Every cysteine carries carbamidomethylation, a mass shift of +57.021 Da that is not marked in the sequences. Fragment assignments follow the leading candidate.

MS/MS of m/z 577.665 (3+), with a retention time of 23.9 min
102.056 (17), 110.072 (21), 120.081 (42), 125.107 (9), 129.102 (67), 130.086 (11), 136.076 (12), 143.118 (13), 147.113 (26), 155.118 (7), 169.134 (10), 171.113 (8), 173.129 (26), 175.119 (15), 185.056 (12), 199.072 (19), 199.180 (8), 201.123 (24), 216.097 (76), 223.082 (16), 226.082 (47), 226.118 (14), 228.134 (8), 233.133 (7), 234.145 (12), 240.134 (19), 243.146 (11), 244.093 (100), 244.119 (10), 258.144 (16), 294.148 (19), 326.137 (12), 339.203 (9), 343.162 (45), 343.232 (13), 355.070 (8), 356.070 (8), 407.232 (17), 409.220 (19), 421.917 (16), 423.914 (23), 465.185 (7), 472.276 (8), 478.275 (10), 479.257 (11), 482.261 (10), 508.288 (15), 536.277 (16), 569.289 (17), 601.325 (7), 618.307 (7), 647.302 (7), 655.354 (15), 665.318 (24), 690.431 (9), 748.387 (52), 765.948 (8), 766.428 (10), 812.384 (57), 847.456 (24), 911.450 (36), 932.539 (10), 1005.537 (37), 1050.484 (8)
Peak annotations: {"147.113": "y1", "234.145": "y2", "482.261": "y4", "1005.537": "y9", "201.123": "b2", "258.144": "b3", "129.102": "y1-H2O", "130.086": "y1-NH3", "240.134": "b3-H2O", "173.129": "a2", "120.081": "immonium F"}
Rank 1: LSGILNKPANQITFSK
Certainty: 0.90
Modifications: none; Chemical formula: C78H131N21O23; Stretches of unproven order: L1-S2, I4-K7, P8-I12, T13-F14

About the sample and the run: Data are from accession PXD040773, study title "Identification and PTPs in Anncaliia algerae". Sample organism: Anncaliia algerae. The study sought new polar tube proteins of the microsporidian Anncaliia algerae. Polar tubes were purified from germinated spores, and their proteins were extracted in three ways (total extract, SDS extract, and sequential SDS then DTT extract) and identified by LC-MS/MS. Sample conditions: material: purified polar tubes from germinated spores; extract: 2.5% SDS extract. The proteins had been digested by trypsin. Fragmentation was carried out by HCD, with Q Exactive HF as the instrument.